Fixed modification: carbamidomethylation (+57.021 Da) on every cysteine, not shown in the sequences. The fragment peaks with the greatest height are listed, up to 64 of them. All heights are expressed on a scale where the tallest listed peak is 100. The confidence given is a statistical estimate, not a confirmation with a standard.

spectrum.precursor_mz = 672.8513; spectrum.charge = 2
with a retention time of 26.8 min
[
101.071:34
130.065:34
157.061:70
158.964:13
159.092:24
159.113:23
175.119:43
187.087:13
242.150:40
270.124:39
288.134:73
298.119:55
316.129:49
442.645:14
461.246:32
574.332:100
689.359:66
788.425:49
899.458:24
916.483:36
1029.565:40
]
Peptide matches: {"EWLQVDLGTQR": "99%"}
PTMs: none
Matched intensity: 76%
Backbone bonds with an ion: 7 of 10
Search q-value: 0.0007
From protein: Lactadherin (Mfge8, P21956)
Species: Mus musculus
Measured neutral mass: 1343.688 Da
Explained peaks:
101.071  immonium Q
159.092  immonium W
175.119  y1
242.150  LQ internal
288.134  a2
298.119  b2-H2O
316.129  b2
461.246  y4
574.332  y5
689.359  y6
788.425  y7
899.458  y8-NH3
916.483  y8
1029.565  y9

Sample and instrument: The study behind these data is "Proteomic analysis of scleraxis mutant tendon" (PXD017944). Biological source: Mus musculus. Sample conditions: material: plantaris tendon; genotype: wild type; treatment: mechanical overload; time: 7 days overload; extract: 4 M guanidine-HCl soluble fraction. Digestion of the proteins employed trypsin. Spectra were acquired on Q Exactive.